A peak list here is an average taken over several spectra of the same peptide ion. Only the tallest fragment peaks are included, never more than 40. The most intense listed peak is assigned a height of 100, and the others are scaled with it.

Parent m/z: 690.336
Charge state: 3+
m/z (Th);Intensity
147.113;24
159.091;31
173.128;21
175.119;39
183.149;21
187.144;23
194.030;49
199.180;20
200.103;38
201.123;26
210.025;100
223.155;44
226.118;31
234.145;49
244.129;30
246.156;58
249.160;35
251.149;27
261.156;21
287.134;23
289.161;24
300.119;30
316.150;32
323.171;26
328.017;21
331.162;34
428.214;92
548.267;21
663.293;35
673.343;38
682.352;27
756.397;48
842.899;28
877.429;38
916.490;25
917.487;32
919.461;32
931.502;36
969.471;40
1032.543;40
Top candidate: LYTTN[Deamidated]ADGELITIDTADNK (strong, 90%)
Chemical formula: C88H141N21O36; Calculated mass: 2067.9848 Da; Matched intensity: 15%; Order not shown by the fragments: L1-I11, T12-I13, T15-D17
Peak assignments:
- y8, 877.429
- y6, 663.293
- a2, 249.160
- y2-NH3, 244.129
- y1, 147.113
- y5, 548.267
- y2, 261.156

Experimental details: The sample is from Escherichia coli. The fragments were produced by HCD.